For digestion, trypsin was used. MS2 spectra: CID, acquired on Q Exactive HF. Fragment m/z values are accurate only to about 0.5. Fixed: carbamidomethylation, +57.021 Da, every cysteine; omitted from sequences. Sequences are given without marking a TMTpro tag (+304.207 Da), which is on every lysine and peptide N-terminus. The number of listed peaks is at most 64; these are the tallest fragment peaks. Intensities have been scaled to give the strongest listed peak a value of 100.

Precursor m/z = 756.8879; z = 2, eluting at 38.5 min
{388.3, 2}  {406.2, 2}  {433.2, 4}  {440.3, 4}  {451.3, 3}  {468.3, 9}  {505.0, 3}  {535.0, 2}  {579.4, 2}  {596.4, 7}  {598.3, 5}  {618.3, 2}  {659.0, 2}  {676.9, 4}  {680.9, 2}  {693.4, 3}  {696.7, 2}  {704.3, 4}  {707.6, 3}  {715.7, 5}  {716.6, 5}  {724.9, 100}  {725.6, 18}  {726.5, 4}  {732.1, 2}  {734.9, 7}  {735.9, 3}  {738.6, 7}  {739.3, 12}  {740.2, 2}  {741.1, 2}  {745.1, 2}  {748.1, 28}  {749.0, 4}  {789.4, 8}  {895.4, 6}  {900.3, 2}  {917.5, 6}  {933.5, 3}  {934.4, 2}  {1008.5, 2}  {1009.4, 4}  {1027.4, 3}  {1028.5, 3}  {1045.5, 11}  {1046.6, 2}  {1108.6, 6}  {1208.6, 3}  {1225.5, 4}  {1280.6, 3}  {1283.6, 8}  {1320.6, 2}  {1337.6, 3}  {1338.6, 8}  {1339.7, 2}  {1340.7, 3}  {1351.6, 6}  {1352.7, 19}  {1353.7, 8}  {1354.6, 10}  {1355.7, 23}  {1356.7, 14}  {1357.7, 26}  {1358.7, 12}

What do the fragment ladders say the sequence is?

Precursor: m/z 756.8879; charge: 2+; neutral mass: 1511.761 Da.

y series from the C-terminal end, starting value H2O + H+ (19.018):
y? 618.3: +599.3 = a stretch of undetermined residues
y? 789.4: +171.1 = a gap that fits G + N (order open)
y? 917.5: +128.1 = Q
y? 1045.5: +128.0 = Q
MH+ - last y ion: 467.3 = Y with the terminal +304.21

b series, read from the N-terminus, starting from a proton (1.007):
b1 468.3: +467.3 = Y with the terminal +304.21
b2 596.4: +128.1 = Q
b? 895.4: +299.0 = a gap that fits L/I + W (order open)
b? 1009.4: +114.0 = perhaps N, or G + G
b? 1108.6: +99.2 = V
b? 1338.6: +230.0 = a gap that fits D + D, or E + T, or M + V (order open)
Subtracting water and the last b ion from MH+: 156.2 = R

Result: YQQ{171.1}{114.0}V{230.0}R, incomplete where a mass is shown.

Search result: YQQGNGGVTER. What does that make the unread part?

- GN: calculated 171.064, observed 171.1
- GG: calculated 114.043, observed 114.0
- TE: calculated 230.090, observed 230.0
The peptide's calculated mass is 1511.765 Da.

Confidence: 99%
Peak identities:
388.3  y3-NH3
440.3  a1
468.3  b1
579.4  b2-NH3
596.4  b2
618.3  y6
748.1  p-H2O++
789.4  y8
895.4  b5
917.5  y9
1009.4  b7
1027.4  y10-H2O
1028.5  y10-NH3
1045.5  y10
1046.6  y10 isotope
1108.6  b8
1320.6  b10-H2O
1338.6  b10
1339.7  b10 isotope